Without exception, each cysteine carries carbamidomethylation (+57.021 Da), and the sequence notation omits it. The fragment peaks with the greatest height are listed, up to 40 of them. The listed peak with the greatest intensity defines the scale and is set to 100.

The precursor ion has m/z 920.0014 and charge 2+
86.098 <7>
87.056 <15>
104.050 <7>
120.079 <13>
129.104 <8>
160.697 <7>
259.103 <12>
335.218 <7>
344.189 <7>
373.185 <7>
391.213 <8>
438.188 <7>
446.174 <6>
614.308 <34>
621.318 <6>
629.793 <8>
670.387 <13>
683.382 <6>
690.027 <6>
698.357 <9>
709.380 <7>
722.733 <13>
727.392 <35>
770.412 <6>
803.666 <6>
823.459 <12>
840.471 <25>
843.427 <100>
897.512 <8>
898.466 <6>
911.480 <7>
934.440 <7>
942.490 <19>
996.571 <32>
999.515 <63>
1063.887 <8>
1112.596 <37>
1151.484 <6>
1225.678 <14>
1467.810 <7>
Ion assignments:
843.427: y7
942.490: y8 +V
999.515: y9 +G
1112.596: y10 +L
1225.678: y11 +I
1467.810: y13 +EL
259.103: b3 +GSN
614.308: b6 +IEL
727.392: b7 +I
840.471: b8 +L
897.512: b9 +G
996.571: b10 +V
709.380: b7-H2O
823.459: b8-NH3
911.480: precursor-NH3 2+
86.098: immonium L/I
87.056: immonium N
Possible sequences: {"GSNIELILGVPNSELQR": 0.90}
Molecular formula: C79H135N23O27
Mass error: -0.8 ppm
Explained intensity: 71%
Cleavages seen: 7 of 16
Neutral mass: 1837.988 Da
Order taken from the database: G1-N3, E5-L6, P11-R17

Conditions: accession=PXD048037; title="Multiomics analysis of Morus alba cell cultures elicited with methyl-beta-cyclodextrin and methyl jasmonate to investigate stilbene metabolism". Sample origin: Morus alba. Proteins were cut into peptides with trypsin. Recorded with CID fragmentation (instrument: 6550 iFunnel Q-TOF LC/MS).